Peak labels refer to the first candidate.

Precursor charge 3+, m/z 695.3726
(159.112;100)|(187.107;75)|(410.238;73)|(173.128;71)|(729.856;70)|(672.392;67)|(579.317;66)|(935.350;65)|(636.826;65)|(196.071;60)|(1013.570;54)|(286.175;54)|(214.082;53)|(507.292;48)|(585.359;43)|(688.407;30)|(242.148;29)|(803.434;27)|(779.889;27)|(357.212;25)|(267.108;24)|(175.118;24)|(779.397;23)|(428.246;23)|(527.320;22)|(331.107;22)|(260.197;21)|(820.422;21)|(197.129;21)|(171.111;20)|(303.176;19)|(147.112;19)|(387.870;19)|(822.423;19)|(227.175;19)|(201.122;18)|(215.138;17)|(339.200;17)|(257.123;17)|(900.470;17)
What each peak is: a2 = 159.112 | int(VA) = 171.111 | y1 = 175.118 | b2 = 187.107 | int(VAA) = 242.148 | b3 = 286.175 | y2 = 303.176 | b4-H2O = 339.200 | b4 = 357.212 | b5-H2O = 410.238 | b5 = 428.246 | y9(2+) = 507.292 | b6 = 527.320 | y11(2+) = 579.317 | y12(2+) = 636.826 | y6 = 688.407 | y14(2+) = 729.856 | y15(2+) = 779.397 | y7 = 803.434 | y16-NH3(2+) = 820.422 | y9 = 1013.570
Match: SVVAAVVGEN(+0.98)GSPIDASVKQR
Certainty: 98%
Not ruled out: none
Chemical formula: C88H150N26O32
Share of listed intensity explained: 59%
Backbone bonds with an ion: 13 of 20
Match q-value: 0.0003

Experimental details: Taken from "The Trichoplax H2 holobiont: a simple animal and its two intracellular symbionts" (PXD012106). The sample under study is from Trichoplax sp. H2. Conditions of this sample: material: whole animals. Digest: trypsin. Run on Q Exactive, fragmented with HCD.